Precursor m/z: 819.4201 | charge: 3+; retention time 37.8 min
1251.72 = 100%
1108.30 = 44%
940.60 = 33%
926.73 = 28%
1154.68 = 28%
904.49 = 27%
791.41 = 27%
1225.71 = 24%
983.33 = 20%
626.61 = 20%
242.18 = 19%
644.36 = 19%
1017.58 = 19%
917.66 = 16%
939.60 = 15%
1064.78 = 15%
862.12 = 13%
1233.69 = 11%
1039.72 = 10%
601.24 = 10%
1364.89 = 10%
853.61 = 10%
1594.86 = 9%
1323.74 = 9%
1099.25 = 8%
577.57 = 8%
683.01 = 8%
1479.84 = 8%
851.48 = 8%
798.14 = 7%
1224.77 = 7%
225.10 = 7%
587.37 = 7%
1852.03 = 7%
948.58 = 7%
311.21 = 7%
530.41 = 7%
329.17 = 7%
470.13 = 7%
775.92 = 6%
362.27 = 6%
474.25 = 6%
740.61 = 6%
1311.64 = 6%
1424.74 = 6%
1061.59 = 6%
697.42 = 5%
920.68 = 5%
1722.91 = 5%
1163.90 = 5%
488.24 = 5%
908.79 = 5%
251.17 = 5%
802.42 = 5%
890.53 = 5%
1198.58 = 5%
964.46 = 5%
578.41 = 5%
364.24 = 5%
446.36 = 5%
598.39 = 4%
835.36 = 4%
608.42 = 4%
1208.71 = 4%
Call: LQSYIEQDDIPHLLFGGPAGTGK
Probability correct: 0.99
Modified residues: none
Formula: C111H170N28O35
Monoisotopic mass: 2455.2383 Da
Bond coverage: 15 of 22
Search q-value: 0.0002
Order not fixed by the main ion series: L1-Q2, I5-E6, P18-A19, G20-K23
Annotation:
1251.72 = 100% y13
1108.30 = 44% y21++
940.60 = 33% ?
926.73 = 28% y18++ or b16-H2O++
1154.68 = 28% y12
904.49 = 27% y10
791.41 = 27% y9
1225.71 = 24% ?
983.33 = 20% y19++
626.61 = 20% y13++
242.18 = 19% b2
644.36 = 19% y8
1017.58 = 19% y11
917.66 = 16% y18-H2O++
939.60 = 15% ?
1064.78 = 15% y20++
862.12 = 13% y17++
1233.69 = 11% y13-H2O
1039.72 = 10% ?
601.24 = 10% ?
1364.89 = 10% y14
853.61 = 10% ?
1594.86 = 9% y16
1323.74 = 9% ?
1099.25 = 8% y21-H2O++
577.57 = 8% ?
683.01 = 8% y14++
1479.84 = 8% y15
851.48 = 8% ?
798.14 = 7% y16++
1224.77 = 7% ?
225.10 = 7% b2-NH3
587.37 = 7% ?
1852.03 = 7% ?
948.58 = 7% ?
311.21 = 7% b3-H2O
530.41 = 7% y6
329.17 = 7% b3
470.13 = 7% ?
775.92 = 6% ?
362.27 = 6% y4
474.25 = 6% b4-H2O
740.61 = 6% y15++
1311.64 = 6% ?
1424.74 = 6% ?
1061.59 = 6% ?
697.42 = 5% ?
920.68 = 5% ?
1722.91 = 5% y17
1163.90 = 5% ?
488.24 = 5% ?
908.79 = 5% ?
251.17 = 5% ?
802.42 = 5% ?
890.53 = 5% ?
1198.58 = 5% ?
964.46 = 5% b17++
578.41 = 5% ?
364.24 = 5% ?
446.36 = 5% ?
598.39 = 4% ?
835.36 = 4% ?
608.42 = 4% ?
1208.71 = 4% ?

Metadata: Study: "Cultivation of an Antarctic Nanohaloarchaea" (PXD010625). The study cultivates the Antarctic nanohaloarchaeon Candidatus Nanohaloarchaeum antarcticus and shows it depends on the haloarchaeal host Halorubrum lacusprofundi. Proteomics of an enrichment co-culture rich in the nanohaloarchaeon assessed its metabolic pathways and the very large SPEARE protein. Protein from one culture was separated by gel electrophoresis into molecular-weight slices, and each slice was analysed. Recorded for this sample: run type: fraction series; organism: Candidatus Nanohaloarchaeum antarcticus with Halorubrum lacusprofundi (enrichment co-culture); material: cells (whole cell protein extract); extract: SDS-PAGE gel slice, in-gel trypsin digest; fraction: gel slice below 52 kDa. The protease used was trypsin. Instrument | Orbitrap Fusion Lumos. Expect fragment mass errors of up to 0.5 m/z.